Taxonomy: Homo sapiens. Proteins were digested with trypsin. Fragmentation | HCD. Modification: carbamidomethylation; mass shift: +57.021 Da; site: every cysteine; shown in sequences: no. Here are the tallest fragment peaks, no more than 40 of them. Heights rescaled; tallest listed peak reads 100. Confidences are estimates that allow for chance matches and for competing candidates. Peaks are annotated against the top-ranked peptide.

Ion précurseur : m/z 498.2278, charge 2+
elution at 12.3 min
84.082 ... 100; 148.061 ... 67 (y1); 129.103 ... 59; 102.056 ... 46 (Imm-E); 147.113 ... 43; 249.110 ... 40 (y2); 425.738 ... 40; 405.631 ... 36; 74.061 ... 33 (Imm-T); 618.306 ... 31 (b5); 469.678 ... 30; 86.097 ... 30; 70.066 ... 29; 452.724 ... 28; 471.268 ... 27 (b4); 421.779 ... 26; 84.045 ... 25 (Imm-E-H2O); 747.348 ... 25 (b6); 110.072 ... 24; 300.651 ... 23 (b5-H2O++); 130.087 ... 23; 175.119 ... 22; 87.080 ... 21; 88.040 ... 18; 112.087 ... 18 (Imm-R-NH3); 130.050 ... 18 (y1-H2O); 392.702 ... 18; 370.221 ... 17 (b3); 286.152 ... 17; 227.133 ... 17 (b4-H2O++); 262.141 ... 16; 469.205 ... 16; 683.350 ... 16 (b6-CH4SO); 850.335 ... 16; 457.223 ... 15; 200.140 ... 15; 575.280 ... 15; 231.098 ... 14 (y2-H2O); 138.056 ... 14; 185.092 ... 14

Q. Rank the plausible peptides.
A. RNVTM[Oxidation]ETE (prob. 99%)

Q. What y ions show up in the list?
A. y1 and y2.

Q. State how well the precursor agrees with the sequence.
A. m/z (calc) = 498.2268; error = +2.1 ppm.

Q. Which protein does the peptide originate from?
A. Signal recognition particle 9 kDa protein (SRP9, P49458), residues 79 to 86.

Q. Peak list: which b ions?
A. b3, b4, b5 and b6.